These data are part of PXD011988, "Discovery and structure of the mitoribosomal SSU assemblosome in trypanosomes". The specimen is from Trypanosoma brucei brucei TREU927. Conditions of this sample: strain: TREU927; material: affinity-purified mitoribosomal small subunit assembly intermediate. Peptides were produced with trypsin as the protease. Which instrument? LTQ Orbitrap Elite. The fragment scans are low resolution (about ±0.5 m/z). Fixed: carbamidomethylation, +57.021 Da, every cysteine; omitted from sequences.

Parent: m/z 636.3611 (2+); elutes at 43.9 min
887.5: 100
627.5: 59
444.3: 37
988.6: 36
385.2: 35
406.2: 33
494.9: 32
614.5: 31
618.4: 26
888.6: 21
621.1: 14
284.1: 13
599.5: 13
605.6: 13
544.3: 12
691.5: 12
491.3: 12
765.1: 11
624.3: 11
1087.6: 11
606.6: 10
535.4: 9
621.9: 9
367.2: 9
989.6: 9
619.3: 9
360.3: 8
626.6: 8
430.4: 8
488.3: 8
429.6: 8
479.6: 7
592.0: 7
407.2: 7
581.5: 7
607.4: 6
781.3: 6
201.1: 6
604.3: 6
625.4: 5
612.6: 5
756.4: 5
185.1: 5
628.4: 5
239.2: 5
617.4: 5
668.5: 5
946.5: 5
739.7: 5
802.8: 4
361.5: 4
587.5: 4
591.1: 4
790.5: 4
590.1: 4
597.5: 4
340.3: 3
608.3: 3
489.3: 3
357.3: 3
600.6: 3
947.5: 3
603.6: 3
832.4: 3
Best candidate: ALVTPVSLMNAR (prob. 99%)
PTMs: none | Molecular formula: C55H98N16O16S | Calculated monoisotopic mass: 1270.7067 Da | Backbone bonds with an ion: 8 of 11 | Protein: Uncharacterized protein (Tb09.160.4750, Q38ET1) | Protein positions: 101-112 | Neutral mass: 1270.708 Da
Ions assigned: 185.1 b2, 284.1 b3, 357.3 a4, 360.3 y3, 367.2 b4-H2O, 385.2 b4, 444.3 y8²⁺, 491.3 y4, 494.9 y9²⁺, 535.4 y10-H2O²⁺, 544.3 y10²⁺, 581.5 b6, 604.3 y5, 627.5 prec-H2O²⁺, 668.5 b7, 691.5 y6, 790.5 y7, 887.5 y8, 888.6 y8 isotope, 988.6 y9, 989.6 y9 isotope, 1087.6 y10